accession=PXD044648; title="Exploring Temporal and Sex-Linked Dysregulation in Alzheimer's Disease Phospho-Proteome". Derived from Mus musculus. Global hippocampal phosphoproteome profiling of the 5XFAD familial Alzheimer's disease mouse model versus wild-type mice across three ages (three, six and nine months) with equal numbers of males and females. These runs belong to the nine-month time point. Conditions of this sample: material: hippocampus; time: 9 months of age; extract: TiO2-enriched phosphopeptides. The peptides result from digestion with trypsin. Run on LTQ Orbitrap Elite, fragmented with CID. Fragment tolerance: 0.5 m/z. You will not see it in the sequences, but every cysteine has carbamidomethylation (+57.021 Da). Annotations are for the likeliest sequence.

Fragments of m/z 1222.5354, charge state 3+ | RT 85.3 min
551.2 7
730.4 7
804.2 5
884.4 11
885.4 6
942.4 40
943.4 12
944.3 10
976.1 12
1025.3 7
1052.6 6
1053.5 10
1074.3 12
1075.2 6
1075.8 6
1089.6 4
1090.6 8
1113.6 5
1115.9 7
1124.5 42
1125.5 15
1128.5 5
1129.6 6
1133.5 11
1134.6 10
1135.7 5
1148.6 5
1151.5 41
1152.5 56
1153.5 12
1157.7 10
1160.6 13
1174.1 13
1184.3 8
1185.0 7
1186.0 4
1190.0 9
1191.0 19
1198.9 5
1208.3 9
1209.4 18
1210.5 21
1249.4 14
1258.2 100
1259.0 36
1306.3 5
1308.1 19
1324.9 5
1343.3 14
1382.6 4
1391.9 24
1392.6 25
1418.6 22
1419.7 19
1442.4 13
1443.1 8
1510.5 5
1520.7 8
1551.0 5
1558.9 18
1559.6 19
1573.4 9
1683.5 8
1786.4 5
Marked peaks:
* 730.4 = y6
* 942.4 = y8 +PD
* 1074.3 = y18++
* 1124.5 = y19++ +T
* 1174.1 = y20++ +V
* 1209.4 = y21++ +A
* 1258.2 = y22++ +P
* 1343.3 = y24++ +AV
* 1391.9 = y25++ +P
* 1442.4 = y26++ +T
* 551.2 = b6
* 884.4 = b9 +TMT
* 1052.6 = b11 +PA
* 1151.5 = b12 +V
* 1418.6 = b15 +PAV
* 1053.5 = y9-H2O
* 1392.6 = y12-H2O
* 1559.6 = y13-H2O
* 1160.6 = y21-H3PO4++
* 1382.6 = y25-H2O++
* 1133.5 = b12-H2O
* 976.1 = y16++ or y17-H3PO4++
* 1190.0 = precursor-H3PO4+++
* 885.4 = b9 M+1
* 943.4 = y8 M+1
Shortlist:
1. GPSPLVTMTPAVPAVTPVDEES[Phospho]S[Phospho]DGEPDQEAVQR 0.40
2. GPSPLVTMTPAVPAVT[Phospho]PVDEESS[Phospho]DGEPDQEAVQR 0.30
3. GPSPLVTMTPAVPAVT[Phospho]PVDEES[Phospho]SDGEPDQEAVQR 0.20
The site of the modification is ambiguous.
Protein: Serine/threonine-protein kinase SIK3 (Sik3, Q6P4S6) | Location: 570-603